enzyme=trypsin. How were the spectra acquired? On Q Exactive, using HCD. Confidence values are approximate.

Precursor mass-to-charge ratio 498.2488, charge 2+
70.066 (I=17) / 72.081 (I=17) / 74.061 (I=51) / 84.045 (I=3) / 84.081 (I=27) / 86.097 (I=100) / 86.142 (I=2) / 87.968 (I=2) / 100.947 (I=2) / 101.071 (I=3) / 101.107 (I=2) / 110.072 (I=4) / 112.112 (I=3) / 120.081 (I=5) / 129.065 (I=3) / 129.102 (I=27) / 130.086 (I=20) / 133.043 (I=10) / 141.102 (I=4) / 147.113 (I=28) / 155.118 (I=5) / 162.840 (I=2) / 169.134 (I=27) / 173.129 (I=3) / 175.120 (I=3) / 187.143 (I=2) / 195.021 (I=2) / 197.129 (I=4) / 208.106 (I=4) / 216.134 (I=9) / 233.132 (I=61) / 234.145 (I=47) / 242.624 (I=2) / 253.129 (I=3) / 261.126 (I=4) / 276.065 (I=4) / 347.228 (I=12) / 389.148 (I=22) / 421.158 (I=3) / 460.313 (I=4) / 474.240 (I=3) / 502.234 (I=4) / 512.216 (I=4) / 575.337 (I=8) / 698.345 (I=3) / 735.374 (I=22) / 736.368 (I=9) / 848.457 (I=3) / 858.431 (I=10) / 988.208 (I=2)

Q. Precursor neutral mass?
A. It is 994.483 Da, since (m/z − 1.00728) × 2 gives that value.

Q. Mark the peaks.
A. 147.113 -> y1 +K, 234.145 -> y2 +S, 347.228 -> y3 +I, 460.313 -> y4 +L, 575.337 -> y5 +D, 735.374 -> y6 +C(cam), 848.457 -> y7 +L, 261.126 -> b2 +M(ox)L, 421.158 -> b3 +C(cam), 129.102 -> y1-H2O, 130.086 -> y1-NH3, 216.134 -> y2-H2O, 197.129 -> b2-CH4SO, 233.132 -> a2, 276.065 -> int. C(cam)D, 389.148 -> int. LC(cam)D, 502.234 -> int. LC(cam)DL, 84.081 -> imm K-NH3, 86.097 -> imm L/I, 101.107 -> imm K, 133.043 -> imm C(cam)

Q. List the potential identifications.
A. {"M(ox)LC(cam)DLISK": "99%"}